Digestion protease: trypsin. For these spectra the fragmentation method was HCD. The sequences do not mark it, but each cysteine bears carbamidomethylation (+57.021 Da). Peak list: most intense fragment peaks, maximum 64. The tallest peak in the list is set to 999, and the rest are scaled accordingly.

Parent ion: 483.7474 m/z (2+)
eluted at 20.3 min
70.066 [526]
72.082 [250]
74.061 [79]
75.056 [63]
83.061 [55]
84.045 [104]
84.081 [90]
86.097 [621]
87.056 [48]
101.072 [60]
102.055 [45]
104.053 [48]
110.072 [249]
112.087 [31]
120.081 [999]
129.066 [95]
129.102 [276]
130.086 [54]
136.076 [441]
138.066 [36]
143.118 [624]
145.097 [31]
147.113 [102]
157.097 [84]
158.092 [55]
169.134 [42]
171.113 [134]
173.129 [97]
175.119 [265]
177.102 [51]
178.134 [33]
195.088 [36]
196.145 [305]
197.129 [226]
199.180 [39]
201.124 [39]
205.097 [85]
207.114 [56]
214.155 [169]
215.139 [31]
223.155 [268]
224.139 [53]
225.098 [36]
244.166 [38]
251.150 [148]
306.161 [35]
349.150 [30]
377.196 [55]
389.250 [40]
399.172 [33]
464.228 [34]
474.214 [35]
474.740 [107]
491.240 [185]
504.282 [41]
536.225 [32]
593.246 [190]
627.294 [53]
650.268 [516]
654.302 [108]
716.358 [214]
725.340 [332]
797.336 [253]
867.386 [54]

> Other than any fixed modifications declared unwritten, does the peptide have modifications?
No reportable modification.

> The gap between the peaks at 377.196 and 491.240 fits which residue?
The residue matching the gap of 114.044 is asparagine (N), residue mass 114.043.

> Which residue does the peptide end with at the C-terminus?
R, that is, arginine.

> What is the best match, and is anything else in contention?
QIAYNAMR
Posterior probability: 0.99
Next best: none

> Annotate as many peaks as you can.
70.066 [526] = ?
72.082 [250] = ?
74.061 [79] = ?
75.056 [63] = ?
83.061 [55] = ?
84.045 [104] = Q-NH3 immonium
84.081 [90] = ?
86.097 [621] = L/I immonium
87.056 [48] = N immonium
101.072 [60] = a1
102.055 [45] = ?
104.053 [48] = M immonium
110.072 [249] = ?
112.087 [31] = R-NH3 immonium
120.081 [999] = ?
129.066 [95] = ?
129.102 [276] = ?
130.086 [54] = ?
136.076 [441] = Y immonium
138.066 [36] = ?
143.118 [624] = ?
145.097 [31] = ?
147.113 [102] = ?
157.097 [84] = ?
158.092 [55] = y1-NH3
169.134 [42] = ?
171.113 [134] = ?
173.129 [97] = ?
175.119 [265] = y1
177.102 [51] = ?
178.134 [33] = ?
195.088 [36] = ?
196.145 [305] = ?
197.129 [226] = ?
199.180 [39] = ?
201.124 [39] = ?
205.097 [85] = ?
207.114 [56] = ?
214.155 [169] = a2
215.139 [31] = ?
223.155 [268] = ?
224.139 [53] = b2-H2O
225.098 [36] = ?
244.166 [38] = ?
251.150 [148] = ?
306.161 [35] = y2
349.150 [30] = AYN internal
377.196 [55] = y3
389.250 [40] = ?
399.172 [33] = ?
464.228 [34] = ?
474.214 [35] = y4-NH3
474.740 [107] = precursor-H2O++
491.240 [185] = y4
504.282 [41] = ?
536.225 [32] = ?
593.246 [190] = ?
627.294 [53] = ?
650.268 [516] = ?
654.302 [108] = y5
716.358 [214] = ?
725.340 [332] = y6
797.336 [253] = ?
867.386 [54] = ?
Likely also present: GIFGGSNCR, 2+, precursor 484.22. Ions: b2 171.11, y4 536.23, y5 593.25, y6 650.27, y7 797.34